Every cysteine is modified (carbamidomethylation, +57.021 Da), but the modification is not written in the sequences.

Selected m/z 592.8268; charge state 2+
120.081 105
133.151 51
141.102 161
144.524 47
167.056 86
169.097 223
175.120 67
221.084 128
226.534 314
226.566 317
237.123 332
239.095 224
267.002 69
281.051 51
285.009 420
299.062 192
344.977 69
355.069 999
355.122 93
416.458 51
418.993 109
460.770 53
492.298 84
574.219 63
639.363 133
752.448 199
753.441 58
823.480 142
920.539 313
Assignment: TYPALFGLFR [99%]
Chemical formula: C59H85N13O13
Calculated mass: 1183.6390 Da
Error: +0.1 ppm
Matched intensity: 28%
Source protein: Glucose-6-phosphate 1-dehydrogenase (FOMPIDRAFT_1025831, S8F9M8)
Protein positions: 28-37
Order taken from the database: T1-Y2, G7-F9
Peak labels: y1 (175.120); y4 (492.298); y5 (639.363); y6 (752.448); y7 (823.480); y8 (920.539); y8^2 (460.770); a2 (237.123); immonium F (120.081)

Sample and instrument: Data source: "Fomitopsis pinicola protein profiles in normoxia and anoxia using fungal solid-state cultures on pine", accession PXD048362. Origin (species): Fomitopsis pinicola. Proteins were cut into peptides with trypsin. The instrument was Orbitrap Exploris 480.